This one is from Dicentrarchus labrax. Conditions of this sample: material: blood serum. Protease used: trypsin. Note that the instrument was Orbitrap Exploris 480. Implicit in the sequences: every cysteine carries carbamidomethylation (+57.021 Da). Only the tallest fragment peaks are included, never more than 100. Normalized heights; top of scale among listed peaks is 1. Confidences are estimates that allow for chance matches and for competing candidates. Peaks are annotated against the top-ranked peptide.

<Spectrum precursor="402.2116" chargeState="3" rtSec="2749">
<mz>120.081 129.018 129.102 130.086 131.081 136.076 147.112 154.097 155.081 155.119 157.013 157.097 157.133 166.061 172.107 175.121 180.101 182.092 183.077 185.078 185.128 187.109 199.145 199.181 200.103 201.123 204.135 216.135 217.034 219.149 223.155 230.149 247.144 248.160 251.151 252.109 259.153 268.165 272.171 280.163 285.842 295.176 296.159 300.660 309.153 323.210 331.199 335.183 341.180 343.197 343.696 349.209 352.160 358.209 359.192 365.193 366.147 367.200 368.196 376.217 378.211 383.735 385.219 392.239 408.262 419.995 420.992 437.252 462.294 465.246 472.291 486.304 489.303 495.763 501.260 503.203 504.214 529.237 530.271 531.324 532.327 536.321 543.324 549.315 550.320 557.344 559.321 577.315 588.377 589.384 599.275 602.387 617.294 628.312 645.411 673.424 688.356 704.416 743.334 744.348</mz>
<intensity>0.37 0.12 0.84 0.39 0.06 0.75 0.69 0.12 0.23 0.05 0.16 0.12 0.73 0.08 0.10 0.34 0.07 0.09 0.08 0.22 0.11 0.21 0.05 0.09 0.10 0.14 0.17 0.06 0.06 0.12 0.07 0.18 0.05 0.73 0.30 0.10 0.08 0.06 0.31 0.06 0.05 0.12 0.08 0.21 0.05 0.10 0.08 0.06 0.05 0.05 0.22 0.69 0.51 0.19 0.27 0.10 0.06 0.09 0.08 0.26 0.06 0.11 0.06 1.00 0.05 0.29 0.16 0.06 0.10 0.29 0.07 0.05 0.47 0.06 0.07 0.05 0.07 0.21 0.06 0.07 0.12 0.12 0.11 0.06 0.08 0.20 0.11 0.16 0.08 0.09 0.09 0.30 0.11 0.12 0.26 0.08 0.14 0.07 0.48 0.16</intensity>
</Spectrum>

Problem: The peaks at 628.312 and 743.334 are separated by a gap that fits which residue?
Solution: The step is 115.022; aspartate (D) has residue mass 115.027 and matches it.

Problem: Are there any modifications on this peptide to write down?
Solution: Nope.

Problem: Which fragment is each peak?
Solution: 147.112 y_1, 248.160 y_2, 349.209 y_3, 462.294 y_4, 577.315 y_5, 495.763 y_8++, 352.160 b_3, 465.246 b_4, 628.312 b_5, 743.334 b_6, 129.102 y_1-H2O, 130.086 y_1-NH3, 230.149 y_2-H2O, 331.199 y_3-H2O, 280.163 y_5-H2O++, 187.109 a_2, 437.252 a_4, 529.237 internal-HLYD, 136.076 Y immonium

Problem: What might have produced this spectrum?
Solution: DVHLYDITTK
Match confidence: firm